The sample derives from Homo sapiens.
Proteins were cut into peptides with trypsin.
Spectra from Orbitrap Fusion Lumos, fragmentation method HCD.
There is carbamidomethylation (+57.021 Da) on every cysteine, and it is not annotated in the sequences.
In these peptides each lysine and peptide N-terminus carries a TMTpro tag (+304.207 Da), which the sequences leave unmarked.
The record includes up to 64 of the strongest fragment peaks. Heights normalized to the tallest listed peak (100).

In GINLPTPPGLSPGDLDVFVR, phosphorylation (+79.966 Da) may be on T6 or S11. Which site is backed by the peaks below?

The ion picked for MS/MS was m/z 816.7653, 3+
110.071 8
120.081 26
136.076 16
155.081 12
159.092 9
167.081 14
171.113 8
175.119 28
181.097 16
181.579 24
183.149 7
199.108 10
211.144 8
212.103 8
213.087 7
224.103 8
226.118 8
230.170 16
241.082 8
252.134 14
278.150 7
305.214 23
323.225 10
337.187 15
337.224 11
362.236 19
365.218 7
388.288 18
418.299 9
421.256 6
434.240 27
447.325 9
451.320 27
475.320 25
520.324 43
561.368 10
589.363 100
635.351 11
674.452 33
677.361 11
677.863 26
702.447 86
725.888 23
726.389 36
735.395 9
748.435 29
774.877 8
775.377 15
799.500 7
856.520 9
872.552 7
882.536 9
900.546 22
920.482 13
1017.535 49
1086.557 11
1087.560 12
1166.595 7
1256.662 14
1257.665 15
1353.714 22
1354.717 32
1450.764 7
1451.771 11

A fit to y14^2 at 774.877 and b6 at 900.546 is obtained with S11 and not with T6. Assigned site S11: GINLPTPPGLS(+79.97)PGDLDVFVR.

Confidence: 99%
Ion assignments: 120.081 is F immonium | 155.081 is int. PG | 171.113 is int. GL | 175.119 is y1 | 181.097 is int. PT-18 | 183.149 is int. LP-28 | 199.108 is int. PT | 211.144 is int. LP | 252.134 is int. PPG | 305.214 is cleaved tag | 362.236 is b1 | 365.218 is int. PPGL | 421.256 is y3 | 447.325 is a2 | 475.320 is b2 | 520.324 is y4 | 561.368 is a3 | 589.363 is b3 | 635.351 is y5 | 674.452 is a4 | 677.361 is y13-98^2 | 702.447 is b4 | 725.888 is y14-98^2 | 726.389 is y14-98^2 M+1 | 748.435 is y6 | 774.877 is y14^2 | 799.500 is b5 | 872.552 is a6 | 882.536 is b6-18 | 900.546 is b6 | 920.482 is y8 | 1017.535 is y9 | 1086.557 is y10-98 | 1087.560 is y10-98 M+1 | 1256.662 is y12-98 | 1257.665 is y12-98 M+1 | 1353.714 is y13-98 | 1354.717 is y13-98 M+1 | 1450.764 is y14-98 | 1451.771 is y14-98 M+1